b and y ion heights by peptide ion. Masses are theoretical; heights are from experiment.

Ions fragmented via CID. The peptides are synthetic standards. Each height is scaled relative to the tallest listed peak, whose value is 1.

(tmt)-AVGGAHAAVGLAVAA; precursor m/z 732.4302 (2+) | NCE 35
301.207  0.010 (b1)
397.230  0.030 (b7++)
400.276  0.020 (b2)
432.748  0.050 (b8++)
482.282  0.110 (b9++)
501.303  0.020 (y6)
510.793  0.090 (b10++)
514.319  0.020 (b4)
532.796  0.020 (y13++)
567.335  0.300 (b11++)
582.330  0.020 (y14++)
585.356  0.020 (b5)
600.372  0.030 (y7)
602.854  1.000 (b12++)
652.388  0.820 (b13++)
671.409  0.030 (y8)
687.906  0.780 (b14++)
722.415  0.030 (b6)
793.452  0.030 (b7)
864.489  0.040 (b8)
950.542  0.080 (y11)
963.557  0.070 (b9)
1020.579  0.060 (b10)
1064.585  0.020 (y13)
1133.663  0.010 (b11)
1204.700  0.010 (b12)

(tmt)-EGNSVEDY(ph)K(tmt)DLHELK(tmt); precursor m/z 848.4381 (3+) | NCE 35
359.213  0.120 (b1)
376.276  0.220 (y1)
416.234  0.020 (b2)
434.776  0.010 (y5++)
489.360  0.360 (y2)
530.277  0.130 (b3)
617.309  0.110 (b4)
618.402  0.300 (y3)
670.919  0.060 (y7++)
716.378  0.270 (b5)
755.461  0.310 (y4)
780.871  0.110 (b9++)
792.434  0.950 (y8++)
838.384  1.000 (b10++)
868.545  0.770 (y5)
894.927  0.210 (b11++)
914.468  0.130 (y10++)
960.447  0.900 (b7)
963.456  0.340 (b12++)
983.572  0.090 (y6)
1007.519  0.150 (y12++)
1027.977  0.350 (b13++)
1064.540  0.060 (y13++)
1084.519  0.130 (b14++)
1093.051  0.370 (y14++)
1203.477  0.030 (b8)
1675.762  0.010 (b10)

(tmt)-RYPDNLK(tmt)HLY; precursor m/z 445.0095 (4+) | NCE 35
182.081  0.010 (y1)
295.165  0.040 (y2)
381.211  0.090 (b4++)
449.271  0.110 (b7+++)
494.774  1.000 (b6++)
508.808  0.030 (y6++)
532.652  0.100 (b9+++)
673.403  0.010 (b7++)

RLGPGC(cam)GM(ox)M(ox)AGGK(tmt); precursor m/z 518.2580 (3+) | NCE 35
217.152  0.010 (y2++)
241.148  0.010 (b5++)
270.192  0.050 (b2)
281.182  0.020 (y4++)
327.214  0.060 (b3)
349.674  0.020 (b7++)
354.699  0.150 (y5++)
376.276  0.110 (y1)
423.191  0.090 (b8++)
424.267  0.060 (b4)
428.217  0.060 (y6++)
433.297  0.250 (y2)
456.728  0.110 (y7++)
481.288  0.090 (b5)
490.319  0.810 (y3)
496.709  1.000 (b9++)
532.228  0.610 (b10++)
536.743  0.030 (y8++)
560.738  0.130 (b11++)
561.356  0.420 (y4)
565.254  0.030 (y9++)
589.249  0.120 (b12++)
613.780  0.070 (y10++)
641.319  0.070 (b6)
642.291  0.210 (y11++)
698.340  0.060 (b7)
708.391  0.050 (y5)
845.376  0.060 (b8)

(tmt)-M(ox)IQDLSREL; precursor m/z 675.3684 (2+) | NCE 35
377.206  0.050 (b1)
417.246  0.030 (y3)
430.727  0.010 (y7++)
487.269  0.030 (y8++)
490.290  0.030 (b2)
504.278  0.080 (y4)
545.300  0.120 (b7++)
609.821  0.350 (b8++)
617.362  1.000 (y5)
618.348  0.730 (b3)
732.389  0.060 (y6)
733.375  0.480 (b4)
846.459  0.060 (b5)
860.447  0.060 (y7)
933.491  0.030 (b6)
973.531  0.110 (y8)

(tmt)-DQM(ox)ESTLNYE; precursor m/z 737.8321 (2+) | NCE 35
311.124  0.357 (y2)
345.197  0.429 (b1)
425.167  0.321 (y3)
538.251  0.143 (y4)
620.291  0.107 (b3)
639.298  0.179 (y5)
726.330  0.143 (y6)
749.334  0.214 (b4)
836.366  0.250 (b5)
855.373  0.036 (y7)
937.413  0.429 (b6)
1002.408  0.071 (y8)
1050.497  1.000 (b7)
1130.467  0.321 (y9)
1164.540  0.643 (b8)

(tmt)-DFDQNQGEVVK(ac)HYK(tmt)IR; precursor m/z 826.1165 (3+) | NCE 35
288.203  0.030 (y2)
345.197  0.220 (b1)
404.766  0.060 (y4++)
473.295  0.280 (y5++)
492.266  0.160 (b2)
558.348  0.180 (y6++)
607.292  1.000 (b3)
645.461  0.190 (y3)
657.416  0.440 (y8++)
721.938  0.110 (y9++)
735.351  0.240 (b4)
750.448  0.250 (y10++)
766.383  0.110 (b11++)
808.524  0.630 (y4)
814.478  0.210 (y11++)
834.913  0.050 (b12++)
849.394  0.240 (b5)
871.499  0.160 (y12++)
916.444  0.170 (b13++)
935.528  0.630 (y13++)
945.583  0.380 (y5)
977.453  0.190 (b6)
993.042  0.190 (y14++)
1034.474  0.090 (b7)
1066.576  0.460 (y15++)
1095.073  0.120 (b14++)
1115.689  0.400 (y6)
1151.615  0.670 (b15++)
1163.517  0.320 (b8)
1214.757  0.190 (y7)
1262.585  0.100 (b9)
1313.826  0.090 (y8)
1361.653  0.130 (b10)
1442.868  0.020 (y9)
1499.890  0.030 (y10)
1531.759  0.080 (b11)
1668.818  0.020 (b12)

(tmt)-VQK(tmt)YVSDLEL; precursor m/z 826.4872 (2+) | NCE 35
329.239  0.030 (b1)
457.297  0.010 (b2)
489.255  0.060 (y4)
538.847  0.090 (b5++)
582.363  0.060 (b6++)
639.877  1.000 (b7++)
696.419  0.270 (b8++)
760.940  0.640 (b9++)
814.555  0.020 (b3)
977.618  0.020 (b4)
1076.687  0.030 (b5)
1163.719  0.010 (b6)
1195.677  0.010 (y8)
1278.746  0.010 (b7)
1323.736  0.020 (y9)

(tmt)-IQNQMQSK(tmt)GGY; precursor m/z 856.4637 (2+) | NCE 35
343.254  0.210 (b1)
471.313  0.180 (b2)
500.260  0.020 (y7++)
564.289  0.020 (y8++)
585.356  0.120 (b3)
653.382  0.190 (y4)
685.340  0.110 (y10++)
708.905  0.650 (b8++)
713.414  0.260 (b4)
737.416  0.240 (b9++)
740.414  0.300 (y5)
765.927  1.000 (b10++)
844.455  0.140 (b5)
868.473  0.140 (y6)
972.513  0.240 (b6)
999.513  0.250 (y7)
1059.545  0.110 (b7)
1127.572  0.150 (y8)
1241.615  0.240 (y9)
1369.673  0.330 (y10)

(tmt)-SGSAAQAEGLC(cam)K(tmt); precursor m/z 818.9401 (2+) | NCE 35
317.202  0.090 (b1)
374.224  0.080 (b2)
376.276  0.210 (y1)
461.256  0.370 (b3)
532.293  0.350 (b4)
536.306  0.430 (y2)
588.816  0.010 (y9++)
603.330  0.390 (b5)
649.390  0.130 (y3)
660.843  0.020 (y11++)
706.412  1.000 (y4)
731.389  0.660 (b6)
802.426  0.370 (b7)
835.455  0.330 (y5)
906.492  0.580 (y6)
931.468  0.670 (b8)
988.490  0.210 (b9)
1034.550  0.240 (y7)
1101.574  0.250 (b10)
1105.587  0.360 (y8)
1176.624  0.360 (y9)
1261.604  0.180 (b11)
1263.656  0.070 (y10)
1320.678  0.180 (y11)

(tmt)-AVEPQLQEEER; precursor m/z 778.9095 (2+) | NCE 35
301.207  0.200 (b1)
304.162  0.160 (y2)
400.276  0.230 (b2)
433.204  0.090 (y3)
514.754  0.010 (y8++)
529.318  0.740 (b3)
562.247  0.040 (y4)
626.371  0.020 (b4)
690.305  0.020 (y5)
754.430  0.130 (b5)
803.389  0.040 (y6)
867.514  0.140 (b6)
931.448  0.020 (y7)
995.572  0.130 (b7)
1028.501  1.000 (y8)
1124.615  0.150 (b8)
1157.543  0.260 (y9)
1253.657  0.260 (b9)
1256.612  0.200 (y10)
1382.700  0.190 (b10)